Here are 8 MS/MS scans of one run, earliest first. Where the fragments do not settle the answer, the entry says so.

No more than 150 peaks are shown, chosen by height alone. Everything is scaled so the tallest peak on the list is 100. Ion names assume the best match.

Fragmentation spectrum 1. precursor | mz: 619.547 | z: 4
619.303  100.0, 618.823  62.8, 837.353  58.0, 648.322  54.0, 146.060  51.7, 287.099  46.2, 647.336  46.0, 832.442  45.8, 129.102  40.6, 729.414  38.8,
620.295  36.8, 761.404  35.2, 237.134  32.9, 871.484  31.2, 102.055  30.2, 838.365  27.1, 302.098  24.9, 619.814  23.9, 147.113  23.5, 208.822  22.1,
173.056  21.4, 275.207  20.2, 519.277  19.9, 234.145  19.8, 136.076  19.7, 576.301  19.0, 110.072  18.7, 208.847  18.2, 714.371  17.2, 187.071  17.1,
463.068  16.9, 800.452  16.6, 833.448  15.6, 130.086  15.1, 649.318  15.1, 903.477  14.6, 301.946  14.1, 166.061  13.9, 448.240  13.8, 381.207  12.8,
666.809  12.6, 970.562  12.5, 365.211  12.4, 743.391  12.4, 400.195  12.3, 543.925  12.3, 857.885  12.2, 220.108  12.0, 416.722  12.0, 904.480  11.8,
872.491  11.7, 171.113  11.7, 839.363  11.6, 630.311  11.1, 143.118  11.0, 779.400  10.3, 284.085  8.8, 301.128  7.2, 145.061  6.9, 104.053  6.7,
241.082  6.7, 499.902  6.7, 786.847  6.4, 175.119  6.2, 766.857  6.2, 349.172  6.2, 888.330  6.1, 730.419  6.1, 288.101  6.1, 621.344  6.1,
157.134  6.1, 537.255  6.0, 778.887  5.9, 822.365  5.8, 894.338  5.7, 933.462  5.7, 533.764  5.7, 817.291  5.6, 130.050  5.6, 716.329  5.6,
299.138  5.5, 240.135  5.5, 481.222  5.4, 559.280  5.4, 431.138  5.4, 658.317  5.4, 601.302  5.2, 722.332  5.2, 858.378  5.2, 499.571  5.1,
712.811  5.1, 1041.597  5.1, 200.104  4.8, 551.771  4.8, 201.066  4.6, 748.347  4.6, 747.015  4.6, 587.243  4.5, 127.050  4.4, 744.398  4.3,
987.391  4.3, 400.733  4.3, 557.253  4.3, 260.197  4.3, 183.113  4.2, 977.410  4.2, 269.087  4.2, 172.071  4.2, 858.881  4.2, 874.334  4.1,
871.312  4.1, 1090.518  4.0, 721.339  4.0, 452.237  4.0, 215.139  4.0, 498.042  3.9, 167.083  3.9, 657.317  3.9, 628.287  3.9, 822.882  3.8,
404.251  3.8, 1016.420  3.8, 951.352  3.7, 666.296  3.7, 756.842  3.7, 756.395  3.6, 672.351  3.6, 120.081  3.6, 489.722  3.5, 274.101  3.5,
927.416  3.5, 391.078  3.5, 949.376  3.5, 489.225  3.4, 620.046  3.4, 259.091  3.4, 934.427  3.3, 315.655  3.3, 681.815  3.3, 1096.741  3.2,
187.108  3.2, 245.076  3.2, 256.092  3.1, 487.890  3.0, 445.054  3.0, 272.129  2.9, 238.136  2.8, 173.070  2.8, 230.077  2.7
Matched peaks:
ion	m/z
y1	147.113
y2	275.207
y3	404.251
y4	519.277
y5	648.322
y6	761.404
y6 2+	381.207
y7	832.442
y7 2+	416.722
y8	903.477
y8 2+	452.237
y18 3+	747.015
b2	237.134
b3	400.195
b4	537.255
b5	666.296
b7	927.416
b11 3+	481.222
b12 2+	786.847
b13 2+	822.365
b14 2+	857.885
y1-H2O	129.102
y1-NH3	130.086
y5-H2O	630.311
y5-H2O 2+	315.655
y6-H2O	743.391
b11-NH3 2+	712.811
imm E	102.055
imm M	104.053
imm H	110.072
imm F	120.081
imm Y	136.076
b2 M+1	238.136
y6-H2O M+1	744.398
y7 M+1	833.448
y8 M+1	904.480
Putative peptide: VHYHEFNKEEQMAALEDEKK
Chance of being right: 99%
Alternative assignments: n/a
Probably mixed in: DGEEGEEAAVAAPEEVKK [z=3] - b2 173.056, b3 302.098, b4 431.138, y6 729.414, y7 800.452, y8 871.484, y9 970.562, b10 987.391, y10 1041.597

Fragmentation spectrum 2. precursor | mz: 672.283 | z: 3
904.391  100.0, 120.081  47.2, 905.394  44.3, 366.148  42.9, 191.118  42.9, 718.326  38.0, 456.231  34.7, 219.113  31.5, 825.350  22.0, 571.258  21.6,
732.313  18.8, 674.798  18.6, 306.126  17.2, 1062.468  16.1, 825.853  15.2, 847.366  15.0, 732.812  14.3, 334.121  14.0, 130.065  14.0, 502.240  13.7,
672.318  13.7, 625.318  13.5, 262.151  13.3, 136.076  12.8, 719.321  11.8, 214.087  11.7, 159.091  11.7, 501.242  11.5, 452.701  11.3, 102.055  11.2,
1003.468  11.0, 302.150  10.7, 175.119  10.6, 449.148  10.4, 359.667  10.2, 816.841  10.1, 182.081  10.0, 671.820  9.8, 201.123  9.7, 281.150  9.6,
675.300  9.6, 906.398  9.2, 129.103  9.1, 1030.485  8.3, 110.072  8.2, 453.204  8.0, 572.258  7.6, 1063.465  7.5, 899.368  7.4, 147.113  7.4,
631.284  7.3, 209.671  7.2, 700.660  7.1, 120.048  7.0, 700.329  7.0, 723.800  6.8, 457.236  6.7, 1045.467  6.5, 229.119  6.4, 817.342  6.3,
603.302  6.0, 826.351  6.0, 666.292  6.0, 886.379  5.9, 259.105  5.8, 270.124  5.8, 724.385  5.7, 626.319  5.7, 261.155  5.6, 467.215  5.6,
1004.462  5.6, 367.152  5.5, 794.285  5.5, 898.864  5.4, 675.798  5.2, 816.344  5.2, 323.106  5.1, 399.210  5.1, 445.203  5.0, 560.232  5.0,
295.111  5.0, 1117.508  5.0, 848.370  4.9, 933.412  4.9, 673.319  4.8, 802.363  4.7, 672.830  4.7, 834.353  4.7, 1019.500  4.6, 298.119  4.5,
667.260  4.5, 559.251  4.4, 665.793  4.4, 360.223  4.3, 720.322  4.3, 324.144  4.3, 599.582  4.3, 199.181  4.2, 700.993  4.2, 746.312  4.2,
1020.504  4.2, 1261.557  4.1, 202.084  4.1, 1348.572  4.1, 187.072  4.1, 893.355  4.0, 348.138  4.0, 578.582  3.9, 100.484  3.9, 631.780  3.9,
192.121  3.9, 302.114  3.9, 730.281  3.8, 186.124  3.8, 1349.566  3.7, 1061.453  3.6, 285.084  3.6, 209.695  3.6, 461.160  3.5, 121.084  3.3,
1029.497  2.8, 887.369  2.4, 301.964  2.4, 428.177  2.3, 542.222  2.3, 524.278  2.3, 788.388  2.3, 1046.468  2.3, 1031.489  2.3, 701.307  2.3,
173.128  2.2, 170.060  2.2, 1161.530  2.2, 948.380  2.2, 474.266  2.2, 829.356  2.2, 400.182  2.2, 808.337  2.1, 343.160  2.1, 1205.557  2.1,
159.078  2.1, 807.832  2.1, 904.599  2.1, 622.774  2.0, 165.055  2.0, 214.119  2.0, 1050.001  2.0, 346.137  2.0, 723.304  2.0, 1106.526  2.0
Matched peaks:
ion	m/z
y1	175.119
y2	262.151
y3	399.210
y4	456.231
y5	571.258
y6	718.326
y6 2+	359.667
y7	847.366
y8	904.391
y8 2+	452.701
y9	1003.468
y9 2+	502.240
y10	1117.508
y10 2+	559.251
y12	1261.557
y12 2+	631.284
y13 2+	674.798
y14 2+	732.313
y15 2+	825.350
y16 2+	898.864
y16 3+	599.582
b2	219.113
b3	366.148
b5	667.260
y6-NH3	701.307
y7-H2O	829.356
y8-H2O	886.379
y8-NH3	887.369
y12-NH3 2+	622.774
y13-H2O 2+	665.793
y14-H2O 2+	723.304
y14-NH3 2+	723.800
y15-H2O 2+	816.344
y15-NH3 2+	816.841
b3-CH4SO	302.150
b3-H2O	348.138
b9-CH4SO	948.380
a2	191.118
internal GE-CO	159.078
internal NV-CO	186.124
internal GE	187.072
internal SN	202.084
internal NV	214.119
internal GSN	259.105
internal FM[+15.9949]	295.111
internal WD	302.114
internal M[+15.9949]W-CO	306.126
internal M[+15.9949]W	334.121
internal SGSN	346.137
internal NVGE	400.182
internal M[+15.9949]WD	449.148
imm E	102.055
imm H	110.072
imm F	120.081
imm W	159.091
imm F M+1	121.084
a2 M+1	192.121
b3 M+1	367.152
y8 2+ M+1	453.204
y4 M+1	457.236
y5 M+1	572.258
y13-H2O 2+ M+1	666.292
y13 2+ M+1	675.300
y13 2+ M+2	675.798
y14 2+ M+1	732.812
y15-NH3 2+ M+1	817.342
y15 2+ M+1	825.853
y15 2+ M+2	826.351
y7 M+1	848.370
y16 2+ M+1	899.368
y8 M+1	905.394
y8 M+2	906.398
Putative peptide: AFM[+15.9949]WDSGSNVGEFDGHSR
Chance of being right: 99%
Alternative assignments: n/a

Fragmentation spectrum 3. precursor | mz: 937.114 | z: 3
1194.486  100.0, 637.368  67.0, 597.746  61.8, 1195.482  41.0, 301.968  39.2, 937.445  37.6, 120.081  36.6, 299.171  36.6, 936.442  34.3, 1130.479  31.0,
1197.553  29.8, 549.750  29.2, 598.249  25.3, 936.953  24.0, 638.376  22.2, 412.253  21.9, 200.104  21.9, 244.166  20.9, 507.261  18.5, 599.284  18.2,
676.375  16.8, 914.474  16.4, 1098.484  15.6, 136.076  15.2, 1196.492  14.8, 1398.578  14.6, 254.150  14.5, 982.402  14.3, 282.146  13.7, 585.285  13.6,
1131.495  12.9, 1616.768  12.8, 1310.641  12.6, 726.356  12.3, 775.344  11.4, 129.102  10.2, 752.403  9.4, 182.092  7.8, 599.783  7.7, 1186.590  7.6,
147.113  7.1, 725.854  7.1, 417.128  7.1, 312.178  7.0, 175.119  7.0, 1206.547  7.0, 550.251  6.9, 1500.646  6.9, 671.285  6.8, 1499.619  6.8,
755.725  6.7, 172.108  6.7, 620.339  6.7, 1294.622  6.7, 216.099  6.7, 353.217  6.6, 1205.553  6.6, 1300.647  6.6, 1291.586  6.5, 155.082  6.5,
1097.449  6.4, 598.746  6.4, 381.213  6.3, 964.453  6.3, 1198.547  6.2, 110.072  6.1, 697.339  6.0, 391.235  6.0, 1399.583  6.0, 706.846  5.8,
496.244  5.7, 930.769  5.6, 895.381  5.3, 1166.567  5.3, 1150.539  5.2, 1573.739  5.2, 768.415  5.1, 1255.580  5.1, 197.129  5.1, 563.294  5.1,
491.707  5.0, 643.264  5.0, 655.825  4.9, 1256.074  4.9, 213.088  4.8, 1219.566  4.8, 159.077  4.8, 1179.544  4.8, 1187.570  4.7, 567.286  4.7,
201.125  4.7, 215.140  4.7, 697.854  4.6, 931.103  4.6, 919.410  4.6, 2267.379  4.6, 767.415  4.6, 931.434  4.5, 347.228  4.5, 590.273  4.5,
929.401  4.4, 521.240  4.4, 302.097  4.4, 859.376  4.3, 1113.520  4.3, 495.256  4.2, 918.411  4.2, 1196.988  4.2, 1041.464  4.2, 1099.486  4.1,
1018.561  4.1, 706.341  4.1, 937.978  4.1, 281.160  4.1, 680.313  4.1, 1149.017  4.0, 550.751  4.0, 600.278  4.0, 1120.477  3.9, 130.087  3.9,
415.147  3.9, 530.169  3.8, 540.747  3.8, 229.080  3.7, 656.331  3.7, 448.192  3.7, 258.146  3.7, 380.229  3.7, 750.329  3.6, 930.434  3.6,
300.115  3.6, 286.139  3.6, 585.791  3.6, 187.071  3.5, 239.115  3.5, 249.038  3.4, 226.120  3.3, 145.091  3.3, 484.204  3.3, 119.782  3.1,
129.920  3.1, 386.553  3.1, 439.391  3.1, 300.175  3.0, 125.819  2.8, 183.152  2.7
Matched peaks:
ion	m/z
y1	147.113
y3	347.228
y4	507.261
y5	620.339
y6	767.415
y7	914.474
y10	1186.590
y11	1300.647
b2	239.115
b6	563.294
b6 2+	282.146
b7	676.375
b12	1166.567
b14	1294.622
y1-H2O	129.102
y1-NH3	130.087
y10-NH3 2+	585.285
b13-H2O	1205.553
b13-NH3	1206.547
imm H	110.072
imm F	120.081
y10-NH3 2+ M+1	585.791
Putative peptide: HTGPGILSM[+15.9949]ANAGANTNGSQFFIC[+57.0215]TVK
Chance of being right: 90%
Alternative assignments: n/a

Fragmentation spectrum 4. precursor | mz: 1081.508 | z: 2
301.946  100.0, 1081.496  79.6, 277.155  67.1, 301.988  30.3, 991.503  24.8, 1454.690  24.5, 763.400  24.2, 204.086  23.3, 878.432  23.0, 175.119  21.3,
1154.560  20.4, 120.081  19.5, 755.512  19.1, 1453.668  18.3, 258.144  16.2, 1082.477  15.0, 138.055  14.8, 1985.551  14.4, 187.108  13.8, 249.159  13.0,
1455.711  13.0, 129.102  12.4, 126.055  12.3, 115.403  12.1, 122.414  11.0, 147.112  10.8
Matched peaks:
ion	m/z
y1	175.119
y7	763.400
y8	878.432
y9	991.503
y10	1154.560
b2	277.155
a2	249.159
Putative peptide: IYLC[+57.0215]DSGAQYLDGTTDITR
Chance of being right: 90%
Alternative assignments: n/a

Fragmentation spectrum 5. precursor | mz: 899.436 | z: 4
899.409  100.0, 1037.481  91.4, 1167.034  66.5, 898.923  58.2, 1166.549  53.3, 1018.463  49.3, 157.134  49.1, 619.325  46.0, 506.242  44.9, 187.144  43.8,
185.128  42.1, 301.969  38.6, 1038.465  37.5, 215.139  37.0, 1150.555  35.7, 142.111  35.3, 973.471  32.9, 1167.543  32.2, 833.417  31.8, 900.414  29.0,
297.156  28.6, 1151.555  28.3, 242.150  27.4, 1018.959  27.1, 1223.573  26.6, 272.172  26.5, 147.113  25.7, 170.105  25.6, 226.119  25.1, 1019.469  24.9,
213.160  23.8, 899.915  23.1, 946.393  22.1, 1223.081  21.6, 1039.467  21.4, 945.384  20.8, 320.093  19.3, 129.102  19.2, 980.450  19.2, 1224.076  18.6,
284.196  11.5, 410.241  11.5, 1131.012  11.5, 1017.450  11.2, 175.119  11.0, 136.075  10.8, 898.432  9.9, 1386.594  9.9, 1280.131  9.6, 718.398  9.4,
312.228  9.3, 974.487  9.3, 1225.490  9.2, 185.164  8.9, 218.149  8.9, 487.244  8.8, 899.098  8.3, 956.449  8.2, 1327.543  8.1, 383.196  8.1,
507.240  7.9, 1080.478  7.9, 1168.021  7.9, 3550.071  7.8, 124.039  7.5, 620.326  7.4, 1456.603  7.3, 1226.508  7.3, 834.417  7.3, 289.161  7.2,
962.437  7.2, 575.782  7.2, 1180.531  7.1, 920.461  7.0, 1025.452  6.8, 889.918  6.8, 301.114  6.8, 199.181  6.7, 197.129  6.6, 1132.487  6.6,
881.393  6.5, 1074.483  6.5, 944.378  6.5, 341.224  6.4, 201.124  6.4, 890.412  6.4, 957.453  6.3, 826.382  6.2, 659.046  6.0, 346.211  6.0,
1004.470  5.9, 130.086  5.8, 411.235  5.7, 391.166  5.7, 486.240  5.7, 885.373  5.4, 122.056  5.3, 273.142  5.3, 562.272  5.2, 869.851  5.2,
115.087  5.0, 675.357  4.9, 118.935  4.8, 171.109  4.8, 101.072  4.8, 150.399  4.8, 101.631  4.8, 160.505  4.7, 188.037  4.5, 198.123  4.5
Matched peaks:
ion	m/z
y1	147.113
y2	218.149
y3	346.211
y4	506.242
y5	619.325
y6	718.398
y7	833.417
y8	980.450
y9	1037.481
y10	1150.555
y10 2+	575.782
b2	185.128
b3	284.196
b9	956.449
b18 2+	1018.463
b20 2+	1131.012
b21 2+	1166.549
b22 2+	1223.081
y1-H2O	129.102
y1-NH3	130.086
y2-NH3	201.124
y8-H2O	962.437
a2	157.134
internal PQA	297.156
internal GM[+15.9949]D	320.093
internal IPQA	410.241
imm Q	101.072
y5 M+1	620.326
y7 M+1	834.417
b9 M+1	957.453
b18 2+ M+1	1018.959
b18 2+ M+2	1019.469
y10 M+1	1151.555
b22 2+ M+1	1223.573
b22 2+ M+2	1224.076
Putative peptide: AIVDSGFEHPSEVQHEC[+57.0215]IPQAILGM[+15.9949]DVIC[+57.0215]QAK
Chance of being right: 99%
Alternative assignments: n/a

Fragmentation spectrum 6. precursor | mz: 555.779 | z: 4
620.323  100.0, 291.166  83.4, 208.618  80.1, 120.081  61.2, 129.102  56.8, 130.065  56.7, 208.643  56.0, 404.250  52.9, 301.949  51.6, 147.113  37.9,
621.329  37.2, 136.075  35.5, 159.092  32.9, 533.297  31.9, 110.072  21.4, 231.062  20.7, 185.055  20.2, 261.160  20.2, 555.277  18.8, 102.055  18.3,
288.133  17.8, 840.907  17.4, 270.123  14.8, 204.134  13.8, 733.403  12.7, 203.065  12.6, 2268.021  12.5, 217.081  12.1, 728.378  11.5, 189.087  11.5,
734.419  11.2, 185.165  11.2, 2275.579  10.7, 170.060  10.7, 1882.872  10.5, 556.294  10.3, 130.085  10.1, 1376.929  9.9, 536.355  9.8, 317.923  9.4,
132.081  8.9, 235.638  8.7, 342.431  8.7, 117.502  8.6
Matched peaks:
ion	m/z
y1	147.113
y2	204.134
y3	291.166
y4	404.250
y5	533.297
y6	620.323
y7	733.403
y1-H2O	129.102
y1-NH3	130.085
a1	102.055
a2	288.133
imm W	159.092
y6 M+1	621.329
Putative peptide: EWSEDKRQEWLLSELSGK
Chance of being right: 90%
Alternative assignments: n/a

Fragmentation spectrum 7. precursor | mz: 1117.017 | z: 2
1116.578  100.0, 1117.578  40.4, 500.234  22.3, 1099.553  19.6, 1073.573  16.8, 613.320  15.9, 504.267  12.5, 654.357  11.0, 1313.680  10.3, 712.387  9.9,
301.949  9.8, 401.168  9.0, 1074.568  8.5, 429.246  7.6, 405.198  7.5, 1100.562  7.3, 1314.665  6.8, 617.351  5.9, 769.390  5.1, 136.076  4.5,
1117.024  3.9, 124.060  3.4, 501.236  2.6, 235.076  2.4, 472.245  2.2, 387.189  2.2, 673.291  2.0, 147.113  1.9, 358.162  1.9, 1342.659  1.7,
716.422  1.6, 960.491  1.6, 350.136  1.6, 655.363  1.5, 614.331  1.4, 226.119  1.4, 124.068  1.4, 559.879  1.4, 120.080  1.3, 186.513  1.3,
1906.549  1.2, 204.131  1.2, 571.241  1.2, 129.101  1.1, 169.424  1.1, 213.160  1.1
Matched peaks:
ion	m/z
y1	147.113
y2	204.131
y4	429.246
y6	654.357
y7	769.390
y12	1342.659
b2	235.076
y1-H2O	129.101
b6-H2O	673.291
p 2+	1117.024
y6 M+1	655.363
Putative peptide: SM[+15.9949]VDELEAM[+15.9949]LDVVDPQPQGK
Chance of being right: 90%
Alternative assignments: n/a

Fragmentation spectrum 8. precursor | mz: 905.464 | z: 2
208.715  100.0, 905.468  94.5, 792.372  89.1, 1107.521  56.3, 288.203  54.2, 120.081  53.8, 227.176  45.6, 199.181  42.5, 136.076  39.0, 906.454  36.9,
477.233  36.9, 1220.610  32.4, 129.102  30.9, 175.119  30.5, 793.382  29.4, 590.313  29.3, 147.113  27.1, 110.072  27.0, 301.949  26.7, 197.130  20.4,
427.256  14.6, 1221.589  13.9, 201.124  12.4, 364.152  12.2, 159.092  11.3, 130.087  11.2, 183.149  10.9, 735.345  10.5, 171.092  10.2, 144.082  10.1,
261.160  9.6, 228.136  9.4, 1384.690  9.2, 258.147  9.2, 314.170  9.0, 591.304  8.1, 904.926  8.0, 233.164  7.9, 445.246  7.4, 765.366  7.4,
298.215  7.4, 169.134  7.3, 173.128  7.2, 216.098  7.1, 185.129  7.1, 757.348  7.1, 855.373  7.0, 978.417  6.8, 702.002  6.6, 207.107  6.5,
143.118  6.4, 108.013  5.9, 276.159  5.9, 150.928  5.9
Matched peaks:
ion	m/z
y1	175.119
y2	288.203
y7	735.345
y8	792.372
y10	1107.521
y11	1220.610
b2	227.176
b3	298.215
b4	427.256
b5	590.313
a2	199.181
p 2+	905.468
internal IA	185.129
internal IGG	228.136
internal IAE	314.170
internal AEY	364.152
internal IAEY	477.233
imm Y	136.076
imm W	159.092
y8 M+1	793.382
Putative peptide: IIAEYIW[+15.9949]IGGSGMDIR
Chance of being right: 50%
Alternative assignments: IIAEYIWIGGSGM[+15.9949]DIR - 45%

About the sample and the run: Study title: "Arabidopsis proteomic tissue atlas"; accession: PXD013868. The specimen is from Arabidopsis thaliana. Atlas of the proteome and phosphoproteome of 30 tissues of Arabidopsis thaliana Col-0, with protein complex profiling by size-exclusion chromatography in leaf, flower and root, and a seed protein chase experiment with cycloheximide or MG132 over 8 to 24 h. Each sample was deeply fractionated offline, so runs are fractions of samples. Tissues homogenized, trypsin digested; full proteome fractionated by hydrophilic strong anion exchange (24 fractions), phosphopeptides IMAC-enriched and basic RP fractionated; native SEC (Superose 6, 80 fractions); DDA on Q Exactive HF. Recorded for this sample: strain: Columbia-0; genotype: wild type. Protease: trypsin. The fragmentation method was HCD, and the measurements were made on Q Exactive HF.